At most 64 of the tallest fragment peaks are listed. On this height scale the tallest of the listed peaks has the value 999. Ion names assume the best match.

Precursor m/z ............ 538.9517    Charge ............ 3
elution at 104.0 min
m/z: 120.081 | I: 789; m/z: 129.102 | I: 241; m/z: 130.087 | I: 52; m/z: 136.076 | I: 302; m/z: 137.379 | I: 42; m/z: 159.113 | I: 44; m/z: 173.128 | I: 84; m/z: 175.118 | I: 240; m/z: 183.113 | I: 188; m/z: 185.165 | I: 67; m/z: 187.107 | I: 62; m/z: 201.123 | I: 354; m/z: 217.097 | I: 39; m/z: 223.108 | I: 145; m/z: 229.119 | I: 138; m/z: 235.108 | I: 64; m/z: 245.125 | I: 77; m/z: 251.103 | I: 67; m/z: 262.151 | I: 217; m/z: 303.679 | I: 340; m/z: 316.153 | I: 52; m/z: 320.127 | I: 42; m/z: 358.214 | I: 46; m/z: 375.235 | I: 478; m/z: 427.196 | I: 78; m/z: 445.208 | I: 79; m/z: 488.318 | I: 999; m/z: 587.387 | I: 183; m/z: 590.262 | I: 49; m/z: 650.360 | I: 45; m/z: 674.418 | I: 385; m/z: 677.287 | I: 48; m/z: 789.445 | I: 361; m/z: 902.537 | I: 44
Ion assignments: Imm-F 120.081, Imm-Y 136.076, SV-CO internal 159.113, y1 175.118, SV internal 187.107, a2 201.123, FS-H2O internal 217.097, SY-CO internal 223.108, b2 229.119, FS internal 235.108, y2-NH3 245.125, SY internal 251.103, y2 262.151, SID internal 316.153, y3 375.235, b4-H2O 445.208, y4 488.318, y5 587.387, y6 674.418, y7 789.445, y8 902.537
Candidates:
- EVFSYSIDSVLLSR, probability 99%
PTMs: none
Molecular formula: C73H115N17O24
Theoretical neutral mass: 1613.8301 Da
Explained intensity: 79%
Backbone bonds with an ion: 9 of 13
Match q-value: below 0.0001
Source protein: GIY-YIG nuclease family protein (IGS65_004890, A0AAX1JZ45)
Position in protein: 27-40
Organism: Streptococcus mutans
Observed mass: 1613.833 Da

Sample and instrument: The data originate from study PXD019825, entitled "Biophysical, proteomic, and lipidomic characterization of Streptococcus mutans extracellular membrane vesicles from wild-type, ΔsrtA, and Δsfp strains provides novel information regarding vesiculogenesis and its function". Sample origin: Streptococcus mutans serotype C. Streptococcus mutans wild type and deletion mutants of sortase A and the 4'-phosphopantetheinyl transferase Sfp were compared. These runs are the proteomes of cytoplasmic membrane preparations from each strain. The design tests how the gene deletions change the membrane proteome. Recorded for this sample: material: cytoplasmic membrane; medium: Terleckyj defined medium; genotype: wild type. Digestion of the proteins employed trypsin. The mass spectrometer used for acquisition was Q Exactive HF.